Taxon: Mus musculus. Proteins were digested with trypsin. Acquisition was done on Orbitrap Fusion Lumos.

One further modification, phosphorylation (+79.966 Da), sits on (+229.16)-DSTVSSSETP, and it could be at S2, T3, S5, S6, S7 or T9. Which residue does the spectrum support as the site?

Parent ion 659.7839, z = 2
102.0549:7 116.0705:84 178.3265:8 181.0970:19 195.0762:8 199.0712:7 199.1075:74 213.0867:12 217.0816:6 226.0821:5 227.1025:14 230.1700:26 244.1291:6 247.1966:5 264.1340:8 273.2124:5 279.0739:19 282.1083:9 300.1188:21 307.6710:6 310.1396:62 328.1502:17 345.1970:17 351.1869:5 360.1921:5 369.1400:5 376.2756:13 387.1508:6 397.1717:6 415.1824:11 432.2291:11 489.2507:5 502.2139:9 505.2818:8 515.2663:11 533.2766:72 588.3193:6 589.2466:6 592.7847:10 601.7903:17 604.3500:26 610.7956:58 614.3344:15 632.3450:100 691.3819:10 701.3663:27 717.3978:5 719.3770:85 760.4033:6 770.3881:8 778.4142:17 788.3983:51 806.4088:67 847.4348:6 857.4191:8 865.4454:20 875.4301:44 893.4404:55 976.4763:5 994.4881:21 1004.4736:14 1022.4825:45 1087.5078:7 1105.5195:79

The fragment evidence, b7 at 893.4404 and b8 at 1022.4825, agrees with T9 but not with S7. For b6 at 806.4088, b7 at 893.4404 and b8 at 1022.4825, T9 gives a match and placement on S6 gives none. b5 at 719.3770, b6 at 806.4088 and b7 at 893.4404: consistent with T9, not with S5. The modified residue is T9: (+229.16)-DSTVSSSET(+79.97)P.

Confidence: near certain
Fragment assignments: imm(E) 102.05 | y1 116.07 | internal SE-H2O 199.07 | y2-H3PO4 199.11 | internal SE 217.08 | whole tag 230.17 | y2-H2O 279.07 | y3-H3PO4 328.15 | b1 345.20 | y4-H3PO4 415.18 | b2 432.23 | y5-H3PO4 502.21 | a3 505.28 | b3-H2O 515.27 | b3 533.28 | y6-H3PO4 589.25 | a4 604.35 | prec-H3PO4^2 610.80 | b4-H2O 614.33 | b4 632.35 | a5 691.38 | b5-H2O 701.37 | b5 719.38 | a6 778.41 | b6-H2O 788.40 | b6 806.41 | a7 865.45 | b7-H2O 875.43 | b7 893.44 | a8 994.49 | b8-H2O 1004.47 | b8 1022.48 | b9-H3PO4 1105.52